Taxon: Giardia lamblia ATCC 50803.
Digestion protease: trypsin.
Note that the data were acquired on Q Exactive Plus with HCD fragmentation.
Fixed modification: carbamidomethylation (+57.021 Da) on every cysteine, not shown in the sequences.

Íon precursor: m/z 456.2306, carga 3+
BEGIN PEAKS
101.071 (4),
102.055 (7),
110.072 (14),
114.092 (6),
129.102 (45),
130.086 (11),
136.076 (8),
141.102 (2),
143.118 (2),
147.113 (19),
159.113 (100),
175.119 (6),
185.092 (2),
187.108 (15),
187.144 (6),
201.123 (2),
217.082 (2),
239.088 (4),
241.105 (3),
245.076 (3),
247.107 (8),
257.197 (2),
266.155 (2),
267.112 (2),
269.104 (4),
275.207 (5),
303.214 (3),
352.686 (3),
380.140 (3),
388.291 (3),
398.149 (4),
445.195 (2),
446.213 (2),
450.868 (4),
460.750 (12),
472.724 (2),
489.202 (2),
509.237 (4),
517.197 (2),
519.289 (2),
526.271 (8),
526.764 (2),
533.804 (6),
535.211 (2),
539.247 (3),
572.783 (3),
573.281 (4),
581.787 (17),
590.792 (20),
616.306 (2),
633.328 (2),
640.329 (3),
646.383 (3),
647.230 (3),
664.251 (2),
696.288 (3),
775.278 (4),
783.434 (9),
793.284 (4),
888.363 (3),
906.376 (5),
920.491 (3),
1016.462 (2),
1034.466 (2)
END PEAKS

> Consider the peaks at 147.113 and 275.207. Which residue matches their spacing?
Gap of 128.094 observed, consistent with residue mass 128.095 for lysine (K).

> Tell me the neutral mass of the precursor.
It comes to 1365.670 Da, via (m/z − 1.00728) × 3.

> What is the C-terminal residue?
That is lysine (K).

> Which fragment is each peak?
147.113	y1 +K
275.207	y2 +K
388.291	y3 +L
783.434	y6 +HEE
920.491	y7 +H
460.750	y7²⁺
526.271	y8²⁺ +M
590.792	y9²⁺ +E
640.329	y10²⁺ +V
187.108	b2 +SV
129.102	y1-H2O
130.086	y1-NH3
257.197	y2-H2O
581.787	y9-H2O²⁺
159.113	a2
269.104	internal-MH
380.140	internal-EMH-H2O
398.149	internal-EMH
509.237	internal-HEEL
535.211	internal-EMHH
102.055	immonium E
110.072	immonium H

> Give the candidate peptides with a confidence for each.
{"SVEMHHEELKK": 0.99}